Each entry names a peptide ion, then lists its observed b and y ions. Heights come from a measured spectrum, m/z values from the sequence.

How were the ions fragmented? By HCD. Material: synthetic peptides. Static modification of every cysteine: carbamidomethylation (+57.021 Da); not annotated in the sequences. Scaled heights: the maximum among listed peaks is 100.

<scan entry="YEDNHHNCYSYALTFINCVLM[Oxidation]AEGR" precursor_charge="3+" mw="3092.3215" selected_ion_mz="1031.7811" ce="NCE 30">
<MZ>175.119 232.140 432.220 535.691 579.255 617.223 660.739 692.340 742.270 777.789 791.408 834.331 884.855 887.437 951.439 1065.482 1178.566 1325.634</MZ>
<h>11 36 28 10 25 22 46 37 32 100 9 25 29 10 31 69 32 21</h>
<ann>"y1" "y2" "y4" "b8^2+" "y5" "b9^2+" "b10^2+" "y6" "b11^2+" "b12^2+" "y7" "b13^2+" "b14^2+" "y15^2+" "y8" "y9" "y10" "y11"</ann>
</scan>

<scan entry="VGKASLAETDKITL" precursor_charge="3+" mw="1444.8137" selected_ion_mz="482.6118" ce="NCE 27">
<MZ>132.102 157.097 233.150 278.676 285.192 314.195 345.705 356.229 378.716 443.261 474.329 550.801 556.345 589.356 607.343 627.382 645.369 657.867 673.880 690.403 756.425 819.446 890.483 972.500 1100.595</MZ>
<h>79 7 64 12 9 14 23 13 22 14 16 18 80 53 38 92 7 47 39 100 29 56 10 6 6</h>
<ann>"y1" "b2" "y2" "b6^2+" "b3" "b7^2+" "y6^2+" "b4" "b8^2+" "b5" "y4" "b11^2+" "b6" "y5" "b12^2+" "b7" "y12^2+" "b13^2+" "y13^2+" "y6" "b8" "y7" "y8" "b10" "b11"</ann>
</scan>

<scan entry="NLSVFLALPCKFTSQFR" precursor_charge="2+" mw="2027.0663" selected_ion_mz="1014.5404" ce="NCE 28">
<MZ>175.119 228.134 561.303 734.392 745.424 807.927 857.461 858.508 900.977 1170.572 1283.656 1354.694 1467.778</MZ>
<h>5 7 6 6 17 6 5 7 9 100 23 32 7</h>
<ann>"y1" "b2" "b5" "y12^2+" "b7" "y13^2+" "y14^2+" "b8" "y15^2+" "y9" "y10" "y11" "y12"</ann>
</scan>

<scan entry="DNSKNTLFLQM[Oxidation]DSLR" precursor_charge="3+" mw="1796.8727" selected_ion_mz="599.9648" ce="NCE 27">
<MZ>175.119 223.106 230.077 288.203 317.109 319.152 330.651 375.235 383.182 387.193 439.724 445.204 460.727 490.262 513.258 517.269 559.247 569.800 581.299 637.297 654.816 660.295 765.356 773.379 784.909 878.440 920.447 1025.508 1033.531</MZ>
<h>16 2 10 4 3 5 11 16 22 9 32 2 10 37 18 4 5 2 2 73 2 47 100 63 10 52 47 32 15</h>
<ann>"y1" "b4^2+" "b2" "y2" "b3" "y5^2+" "b6^2+" "y3" "y6^2+" "b7^2+" "y7^2+" "b4" "b8^2+" "y4" "y8^2+" "b9^2+" "b5" "y9^2+" "b10^2+" "y5" "b11^2+" "b6" "y6" "b7" "y13^2+" "y7" "b8" "y8" "b9"</ann>
</scan>

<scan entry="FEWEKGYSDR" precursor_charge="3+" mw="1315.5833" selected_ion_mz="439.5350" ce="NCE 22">
<MZ>175.119 270.624 277.118 290.146 360.671 363.182 377.178 389.182 427.704 463.198 470.714 520.743 540.241 571.743 585.265 592.240 597.263 725.358 777.357 854.400</MZ>
<h>3 1 19 1 1 5 5 1 5 1 1 100 1 1 29 1 8 4 1 2</h>
<ann>"y1" "y4^2+" "b2" "y2" "b5^2+" "y6^2+" "y3" "b6^2+" "y7^2+" "b3" "b7^2+" "y8^2+" "y4" "b9^2+" "y9^2+" "b4" "y5" "y6" "b6" "y7"</ann>
</scan>

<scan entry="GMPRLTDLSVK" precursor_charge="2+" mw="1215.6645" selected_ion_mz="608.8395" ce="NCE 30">
<MZ>147.113 189.069 246.181 333.213 442.223 446.297 486.253 514.809 580.329 656.355 662.372 771.382 775.456 884.466 971.498 1028.610 1070.566</MZ>
<h>58 5 26 15 2 59 5 16 2 4 1 100 2 24 70 9 56</h>
<ann>"y1" "b2" "y2" "y3" "b4" "y4" "b9^2+" "y9^2+" "y10^2+" "b6" "y6" "b7" "y7" "b8" "b9" "y9" "b10"</ann>
</scan>

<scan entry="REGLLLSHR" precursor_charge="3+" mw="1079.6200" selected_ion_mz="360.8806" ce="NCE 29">
<MZ>156.593 175.119 200.109 256.651 312.178 343.172 399.210 456.257 512.294 569.341 625.378 682.425</MZ>
<h>6 39 11 11 46 26 100 88 60 73 6 5</h>
<ann>"y2^2+" "y1" "y3^2+" "y4^2+" "y2" "b3" "y3" "b4" "y4" "b5" "y5" "b6"</ann>
</scan>

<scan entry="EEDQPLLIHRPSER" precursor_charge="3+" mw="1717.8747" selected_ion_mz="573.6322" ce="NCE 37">
<MZ>175.119 259.092 322.677 391.207 447.749 488.246 504.291 560.833 609.359 644.347 673.389 730.902 781.406</MZ>
<h>18 4 2 9 16 10 21 17 100 2 16 17 2</h>
<ann>"y1" "b2" "y5^2+" "y6^2+" "y7^2+" "y4" "y8^2+" "y9^2+" "y10^2+" "y5" "y11^2+" "y12^2+" "y6"</ann>
</scan>

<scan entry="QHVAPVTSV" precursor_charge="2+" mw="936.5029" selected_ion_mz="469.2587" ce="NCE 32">
<MZ>118.086 205.118 266.125 267.145 306.166 316.679 365.193 436.230 502.287 533.283 632.352 733.399 820.431</MZ>
<h>38 100 33 21 9 3 47 41 4 17 34 21 11</h>
<ann>"y1" "y2" "b2" "b5^2+" "y3" "b6^2+" "b3" "b4" "y5" "b5" "b6" "b7" "b8"</ann>
</scan>

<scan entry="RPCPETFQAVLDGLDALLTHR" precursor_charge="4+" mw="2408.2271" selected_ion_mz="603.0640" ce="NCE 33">
<MZ>175.119 254.161 312.178 413.226 413.233 414.192 498.285 526.310 544.253 555.799 612.341 639.394 640.287 710.431 741.335 825.458 888.403 995.563 1087.499 1110.590 1223.674 1322.743</MZ>
<h>45 44 18 61 61 19 27 75 40 60 54 32 60 60 100 61 50 68 21 54 22 19</h>
<ann>"y1" "b2" "y2" "y3" "y7^2+" "b3" "y9^2+" "y4" "b9^2+" "y10^2+" "y11^2+" "y5" "b5" "y6" "b6" "y7" "b7" "y9" "b9" "y10" "y11" "y12"</ann>
</scan>